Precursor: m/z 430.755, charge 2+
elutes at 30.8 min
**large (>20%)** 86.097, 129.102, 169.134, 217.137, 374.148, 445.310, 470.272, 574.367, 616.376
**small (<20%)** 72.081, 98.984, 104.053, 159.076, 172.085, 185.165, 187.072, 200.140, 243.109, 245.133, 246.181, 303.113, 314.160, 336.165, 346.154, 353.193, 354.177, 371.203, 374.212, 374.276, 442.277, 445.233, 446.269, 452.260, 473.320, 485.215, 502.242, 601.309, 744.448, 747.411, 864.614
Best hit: IMGNAKVK
Probability correct: 0.98
PTMs: none
Calculated monoisotopic mass: 859.4950 Da
Bond coverage: 5 of 7
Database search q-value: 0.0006
Fragment assignments: imm. V (72.081), imm. L/I (86.097), imm. M (104.053), y1-H2O+ (129.102), a2+ (217.137), internal GNA (243.109), b2+ (245.133), y2+ (246.181), internal MGN (303.113), internal GNAK (371.203), internal MGNA (374.148), y7++ (374.212), y3+ (374.276), y4+ (445.310), y6+ (616.376), y7+ (747.411)

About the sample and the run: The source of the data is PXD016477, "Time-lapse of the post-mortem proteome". Organism: Mus musculus. Sample conditions: strain: CBB6F1; material: mandible (dentary); genotype: wild type; treatment: post-mortem at 21 °C; time: 24 h post-mortem. Proteolytic enzyme: trypsin. The instrument used was Q Exactive.